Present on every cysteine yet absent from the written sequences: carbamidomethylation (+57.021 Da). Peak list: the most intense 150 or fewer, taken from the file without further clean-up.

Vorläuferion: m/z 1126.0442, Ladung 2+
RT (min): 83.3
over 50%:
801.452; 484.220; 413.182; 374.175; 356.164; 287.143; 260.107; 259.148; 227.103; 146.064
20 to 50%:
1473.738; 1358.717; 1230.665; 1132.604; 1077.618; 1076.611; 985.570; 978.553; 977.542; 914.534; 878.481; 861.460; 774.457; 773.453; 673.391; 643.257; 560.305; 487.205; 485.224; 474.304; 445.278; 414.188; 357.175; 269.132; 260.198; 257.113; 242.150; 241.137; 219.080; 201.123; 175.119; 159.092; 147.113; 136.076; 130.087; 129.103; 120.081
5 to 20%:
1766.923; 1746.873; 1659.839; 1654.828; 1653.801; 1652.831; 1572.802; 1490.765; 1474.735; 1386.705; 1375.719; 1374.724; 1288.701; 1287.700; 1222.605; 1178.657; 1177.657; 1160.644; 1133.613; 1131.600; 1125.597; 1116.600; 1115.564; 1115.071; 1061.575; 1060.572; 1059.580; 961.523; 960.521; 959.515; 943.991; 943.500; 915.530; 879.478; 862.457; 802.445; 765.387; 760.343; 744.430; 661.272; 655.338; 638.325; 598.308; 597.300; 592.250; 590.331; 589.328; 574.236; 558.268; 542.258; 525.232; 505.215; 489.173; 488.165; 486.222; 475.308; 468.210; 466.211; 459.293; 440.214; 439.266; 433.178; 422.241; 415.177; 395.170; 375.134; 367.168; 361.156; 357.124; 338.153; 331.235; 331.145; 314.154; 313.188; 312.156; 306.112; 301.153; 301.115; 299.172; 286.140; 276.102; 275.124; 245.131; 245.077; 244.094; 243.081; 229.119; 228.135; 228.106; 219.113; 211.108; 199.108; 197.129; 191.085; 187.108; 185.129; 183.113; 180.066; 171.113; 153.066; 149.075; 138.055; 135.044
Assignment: (+26.02)-M(+15.99)ISMSSVDGANMALGALDNALK
Confidence in the match: 85%
Modified residues: an acetaldehyde adduct on the N-terminus and oxidation on M1
Monoisotopic mass: 2250.0694 Da
Error: +2.0 ppm
Explained intensity: 43%
Cleavages seen: 19 of 21
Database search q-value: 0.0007
Protein match: Flagellin (TDE_1475, Q73MN3)
Position in protein: 186-207
Order not fixed by the main ion series: M1-I2, G9-A10
Peak assignments: y1-H2O at 129.103; y1-NH3 at 130.087; a1 at 146.064; y1 at 147.113; int(LG) at 171.113; int(IS-H2O) at 183.113; int(AL) at 185.129; int(SV) at 187.108; int(SM-CO) at 191.085; int(IS) at 201.123; int(SM) at 219.080; int(LD) at 229.119; int(ALG) at 242.150; int(DGA) at 244.094; a2 at 259.148; y2 at 260.198; b2-H2O at 269.132; b2 at 287.143; int(NAL) at 299.172; int(DNA) at 301.115; int(SMS) at 306.112; int(ALGA) at 313.188; y3 at 331.235; b3-H2O at 356.164; int(GALD) at 357.175; b3 at 374.175; y4 at 445.278; b4-H2O at 487.205; b4 at 505.215; y5 at 560.305; b5-H2O at 574.236; b5 at 592.250; b6-H2O at 661.272; y6 at 673.391; y7 at 744.430; b7-H2O at 760.343; y8 at 801.452; y9 at 914.534; y9 M+1 at 915.530; y10 at 985.570; y11 at 1116.600; y12 at 1230.665; y14 at 1358.717; y15 at 1473.738; y15 M+1 at 1474.735; y16 at 1572.802; y17 at 1659.839; y18 at 1746.873

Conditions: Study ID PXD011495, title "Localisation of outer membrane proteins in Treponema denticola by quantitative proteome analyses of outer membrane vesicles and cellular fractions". The biological source of the sample is Treponema denticola ATCC 35405. Sample conditions: strain: ATCC 35405. Digest: trypsin. Instrument: Q Exactive; fragmentation: HCD.